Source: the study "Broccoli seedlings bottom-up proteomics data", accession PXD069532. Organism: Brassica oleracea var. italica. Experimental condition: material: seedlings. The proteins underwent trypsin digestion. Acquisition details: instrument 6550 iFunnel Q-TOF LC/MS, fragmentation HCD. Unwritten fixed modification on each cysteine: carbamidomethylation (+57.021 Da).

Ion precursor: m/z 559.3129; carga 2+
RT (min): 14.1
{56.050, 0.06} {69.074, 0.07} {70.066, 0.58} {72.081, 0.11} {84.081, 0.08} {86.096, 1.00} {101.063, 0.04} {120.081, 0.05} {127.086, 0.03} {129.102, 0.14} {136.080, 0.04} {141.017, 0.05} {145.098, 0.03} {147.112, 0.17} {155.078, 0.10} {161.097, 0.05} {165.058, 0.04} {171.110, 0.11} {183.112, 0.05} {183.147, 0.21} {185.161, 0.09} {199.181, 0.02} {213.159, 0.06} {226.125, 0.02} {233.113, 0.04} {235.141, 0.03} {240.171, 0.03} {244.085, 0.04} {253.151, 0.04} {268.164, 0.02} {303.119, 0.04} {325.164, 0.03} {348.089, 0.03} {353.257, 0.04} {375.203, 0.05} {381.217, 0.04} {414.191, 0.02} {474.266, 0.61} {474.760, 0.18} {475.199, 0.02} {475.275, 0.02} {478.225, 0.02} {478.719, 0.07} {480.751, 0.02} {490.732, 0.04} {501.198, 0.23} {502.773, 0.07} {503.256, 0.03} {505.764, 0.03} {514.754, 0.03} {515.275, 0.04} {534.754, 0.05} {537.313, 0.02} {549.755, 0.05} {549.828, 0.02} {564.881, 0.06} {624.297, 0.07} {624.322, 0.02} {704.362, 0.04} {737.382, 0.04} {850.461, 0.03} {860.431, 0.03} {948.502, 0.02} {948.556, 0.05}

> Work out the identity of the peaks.
147.112 -> y1+, 381.217 -> y3+, 624.297 -> y5+, 737.382 -> y6+, 850.461 -> y7+, 474.266 -> y8++, 502.773 -> y9++, 171.110 -> b2+, 268.164 -> b3+, 129.102 -> y1-H2O+, 240.171 -> a3+, 70.066 -> imm(P), 84.081 -> imm(K-NH3), 86.096 -> imm(L/I)

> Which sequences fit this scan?
1) IGPILNEYAK, 99%

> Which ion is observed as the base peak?
The peak at m/z 86.096 is imm(L/I): the immonium ion of leucine or isoleucine.

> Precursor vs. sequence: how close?
A theoretical m/z of 559.3162 puts the error at -6.0 ppm.